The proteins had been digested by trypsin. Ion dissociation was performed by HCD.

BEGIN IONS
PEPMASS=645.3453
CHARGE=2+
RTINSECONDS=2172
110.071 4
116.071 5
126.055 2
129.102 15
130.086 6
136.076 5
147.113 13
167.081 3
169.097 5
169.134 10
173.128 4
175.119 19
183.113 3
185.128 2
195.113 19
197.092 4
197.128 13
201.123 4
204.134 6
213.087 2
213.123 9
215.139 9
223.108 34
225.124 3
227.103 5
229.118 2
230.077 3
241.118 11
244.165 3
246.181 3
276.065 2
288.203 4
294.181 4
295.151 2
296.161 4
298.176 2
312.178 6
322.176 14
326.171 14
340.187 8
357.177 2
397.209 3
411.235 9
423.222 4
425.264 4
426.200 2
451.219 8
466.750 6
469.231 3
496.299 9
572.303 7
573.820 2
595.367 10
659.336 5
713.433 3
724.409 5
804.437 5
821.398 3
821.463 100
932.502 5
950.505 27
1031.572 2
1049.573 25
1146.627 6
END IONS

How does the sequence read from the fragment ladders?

From precursor m/z 645.3453 and charge 2+, the neutral mass comes to 1288.676 Da.

Reading from the C-terminal end, the y series starts at water plus a proton (19.018):
y1 175.119: +156.101 = R
y2 312.178: +137.059 = H
y3 425.264: +113.086 = L/I
y4 496.299: +71.035 = A
y5 595.367: +99.068 = V
y6 724.409: +129.042 = E
y7 821.463: +97.054 = P
y8 950.505: +129.042 = E
y9 1049.573: +99.068 = V
y10 1146.627: +97.054 = P
Delta mass, final y ion to intact peptide (MH+): 143.06 = T with the terminal +42.01

Series: b; read from: N-terminus; start: a proton (1.007):
b? 241.118: +240.111 = an open gap
b? 340.187: +99.069 = V
b? 469.231: +129.044 = E

Peptide match [Acetyl]-TPVEPEVAIHR; calc. mass 1288.678 Da. The mass differences alone cannot distinguish L from I.

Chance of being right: 99%
Ions assigned: 110.071 immonium H, 116.071 a1, 169.134 PV-CO internal, 175.119 y1, 185.128 AI internal, 197.128 PV internal, 201.123 VE-CO internal, 213.123 a2, 223.108 b2-H2O, 227.103 EP internal, 229.118 VE internal, 241.118 b2, 295.151 y2-NH3, 312.178 y2, 322.176 b3-H2O, 326.171 PVE internal, 340.187 b3, 397.209 PEVA internal, 411.235 y7++, 423.222 PVEP internal, 425.264 y3, 451.219 b4-H2O, 466.750 y8-H2O++, 469.231 b4, 496.299 y4, 573.820 y10++, 595.367 y5, 724.409 y6, 804.437 y7-NH3, 821.463 y7, 932.502 y8-H2O, 950.505 y8, 1031.572 y9-H2O, 1049.573 y9, 1146.627 y10